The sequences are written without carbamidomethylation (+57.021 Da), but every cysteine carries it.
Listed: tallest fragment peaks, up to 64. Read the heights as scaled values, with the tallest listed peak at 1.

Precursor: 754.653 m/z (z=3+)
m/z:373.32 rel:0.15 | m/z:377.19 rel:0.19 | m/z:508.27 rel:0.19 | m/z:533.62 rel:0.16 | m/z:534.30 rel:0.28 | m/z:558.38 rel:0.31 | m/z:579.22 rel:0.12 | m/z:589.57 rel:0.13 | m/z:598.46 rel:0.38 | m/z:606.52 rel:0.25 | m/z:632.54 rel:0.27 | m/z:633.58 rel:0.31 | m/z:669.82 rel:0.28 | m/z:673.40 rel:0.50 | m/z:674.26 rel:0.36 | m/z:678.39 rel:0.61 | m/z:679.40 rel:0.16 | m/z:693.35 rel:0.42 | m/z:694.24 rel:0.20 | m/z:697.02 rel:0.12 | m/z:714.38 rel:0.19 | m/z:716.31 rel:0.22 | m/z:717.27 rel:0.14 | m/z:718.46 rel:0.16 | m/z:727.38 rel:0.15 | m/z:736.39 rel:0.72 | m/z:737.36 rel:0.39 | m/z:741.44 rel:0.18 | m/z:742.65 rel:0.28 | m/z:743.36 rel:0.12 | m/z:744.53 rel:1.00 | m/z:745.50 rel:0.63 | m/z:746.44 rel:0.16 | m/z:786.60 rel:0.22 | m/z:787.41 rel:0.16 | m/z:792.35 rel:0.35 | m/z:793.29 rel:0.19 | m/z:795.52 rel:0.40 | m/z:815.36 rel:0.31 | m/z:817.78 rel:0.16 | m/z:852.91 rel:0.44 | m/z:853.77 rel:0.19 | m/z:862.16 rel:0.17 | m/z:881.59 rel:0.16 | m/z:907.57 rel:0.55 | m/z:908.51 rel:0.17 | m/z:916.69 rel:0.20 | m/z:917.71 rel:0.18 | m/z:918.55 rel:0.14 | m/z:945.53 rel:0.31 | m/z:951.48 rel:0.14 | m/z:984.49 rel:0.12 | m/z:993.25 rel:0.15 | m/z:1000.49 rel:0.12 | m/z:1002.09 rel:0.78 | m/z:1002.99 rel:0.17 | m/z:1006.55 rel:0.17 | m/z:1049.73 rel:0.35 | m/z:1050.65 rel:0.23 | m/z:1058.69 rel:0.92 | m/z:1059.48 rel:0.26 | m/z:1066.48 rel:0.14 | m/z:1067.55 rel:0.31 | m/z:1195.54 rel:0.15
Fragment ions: {"373.32": "y3", "534.30": "y9++", "558.38": "y5", "598.46": "b9++", "673.40": "y6", "678.39": "b10++", "727.38": "y7-NH3", "744.53": "y7", "795.52": "b12++", "852.91": "b13++", "881.59": "b14++", "907.57": "y8", "908.51": "y8 iso1", "945.53": "b15++", "951.48": "b7", "1002.09": "b16++", "1058.69": "b17++", "1066.48": "b8", "1067.55": "y9", "1195.54": "b9"}
Proposed peptide: CREEDNFDECYADGQILK (0.99)
Chemical formula: C93H140N26O36S2
Calculated monoisotopic mass: 2260.9365 Da
Matched intensity: 44%
Cleavages seen: 11 of 17
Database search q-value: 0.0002
Observed mass: 2260.937 Da
Residues whose order the peaks leave open: C1-F7

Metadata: The sample is from Chlamydomonas reinhardtii. The digest was prepared with trypsin. Fragment masses are of low resolution, good to about 0.5 m/z.